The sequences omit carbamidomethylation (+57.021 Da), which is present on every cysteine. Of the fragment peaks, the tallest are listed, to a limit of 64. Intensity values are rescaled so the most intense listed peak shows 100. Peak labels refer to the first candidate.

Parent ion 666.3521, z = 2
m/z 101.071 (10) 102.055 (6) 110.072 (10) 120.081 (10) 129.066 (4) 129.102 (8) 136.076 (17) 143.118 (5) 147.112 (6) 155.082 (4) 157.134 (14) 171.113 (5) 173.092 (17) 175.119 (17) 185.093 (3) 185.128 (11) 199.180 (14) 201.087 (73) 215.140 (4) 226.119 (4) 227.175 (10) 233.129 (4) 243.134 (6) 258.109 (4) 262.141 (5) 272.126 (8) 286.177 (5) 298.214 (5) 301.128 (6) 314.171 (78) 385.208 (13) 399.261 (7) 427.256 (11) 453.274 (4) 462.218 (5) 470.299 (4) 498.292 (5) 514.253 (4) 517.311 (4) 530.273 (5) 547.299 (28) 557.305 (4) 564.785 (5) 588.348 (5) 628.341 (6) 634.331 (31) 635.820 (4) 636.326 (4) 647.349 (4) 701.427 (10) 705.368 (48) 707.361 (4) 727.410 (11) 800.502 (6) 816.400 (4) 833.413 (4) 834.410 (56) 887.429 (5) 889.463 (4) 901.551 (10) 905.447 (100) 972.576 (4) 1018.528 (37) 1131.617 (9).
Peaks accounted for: 101.07 (immonium Q), 102.06 (immonium E), 120.08 (immonium F), 157.13 (LA-28 internal), 173.09 (a2), 175.12 (y1), 185.09 (SP internal), 185.13 (LA internal), 199.18 (LL-28 internal), 201.09 (b2), 215.14 (EL-28 internal), 226.12 (PQ internal), 227.18 (LL internal), 243.13 (EL internal), 272.13 (AEA internal), 286.18 (a3), 298.21 (LLA internal), 314.17 (b3), 385.21 (LAEA internal), 399.26 (a4), 427.26 (b4), 470.30 (a5), 498.29 (b5), 530.27 (y4-17), 547.30 (y4), 557.31 (y10-18^2+), 634.33 (y5), 705.37 (y6), 816.40 (y7-18), 834.41 (y7), 887.43 (y8-18), 905.45 (y8), 1018.53 (y9), 1131.62 (y10)
What it could be: {"AELLAEASPQFR": "99%"}
Chemical formula: C59H94N16O19; Theoretical neutral mass: 1330.6881 Da; Intensity explained: 79%; Cleavages seen: 8 of 11; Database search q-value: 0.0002; Protein match: UvrABC system protein B (uvrB, A0A3G8M4Z2); Precursor neutral mass: 1330.690 Da; Residues the ladder does not order: A1-E2, P9-F11

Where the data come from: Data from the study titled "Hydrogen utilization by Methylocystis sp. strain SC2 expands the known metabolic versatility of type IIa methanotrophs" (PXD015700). The sample comes from Methylocystis hydrogenophila. Sample conditions: strain: SC2; material: cells. Proteins were cut into peptides with trypsin. MS used: Q Exactive.